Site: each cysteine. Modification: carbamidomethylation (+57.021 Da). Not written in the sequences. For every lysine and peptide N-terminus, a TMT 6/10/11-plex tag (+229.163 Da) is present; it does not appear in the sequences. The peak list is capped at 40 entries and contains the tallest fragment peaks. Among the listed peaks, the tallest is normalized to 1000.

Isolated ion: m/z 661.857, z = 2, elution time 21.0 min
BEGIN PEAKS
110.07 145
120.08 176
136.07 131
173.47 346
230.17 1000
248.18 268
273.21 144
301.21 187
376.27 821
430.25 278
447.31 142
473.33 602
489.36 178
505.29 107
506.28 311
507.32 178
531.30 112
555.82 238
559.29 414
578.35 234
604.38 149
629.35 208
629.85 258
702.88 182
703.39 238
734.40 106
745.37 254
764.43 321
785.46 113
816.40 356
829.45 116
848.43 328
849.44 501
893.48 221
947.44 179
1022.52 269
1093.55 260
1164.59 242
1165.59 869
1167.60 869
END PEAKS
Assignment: AEEWAMK
Est. probability: 0.90
Could also be: n/a
Modifications: only the fixed ones; Formula: C54[13C]8H97N11[15N]2O16S; Matched intensity: 41%; Bond coverage: 6 of 6; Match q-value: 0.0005; Protein: Terpene cyclase/mutase family member (CTHT_0027770, G0S783); Taxon: Chaetomium thermophilum; Measured neutral mass: 1321.699 Da; Residues whose order the peaks leave open: none
Fragment annotation: 230.17 is intact tag, 376.27 is y1, 559.29 is b3, 816.40 is b5, 764.43 is y4, 430.25 is b2, 1022.52 is y6, 745.37 is b4, 578.35 is y3, 893.48 is y5, 301.21 is b1, 947.44 is b6, 507.32 is y2, 273.21 is a1, 531.30 is a3

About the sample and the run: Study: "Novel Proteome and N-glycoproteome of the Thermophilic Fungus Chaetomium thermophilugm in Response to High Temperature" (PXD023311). This sample is of Thermochaetoides thermophila origin. The sample: strain: CGMCC 3.17990; material: mycelium; medium: CCM medium; time: 3 days growth; temperature: 30, 50 and 55 °C mixed in one TMT set; fraction: 15. Protein cleavage by trypsin. Spectra were recorded on Q Exactive Plus using HCD fragmentation.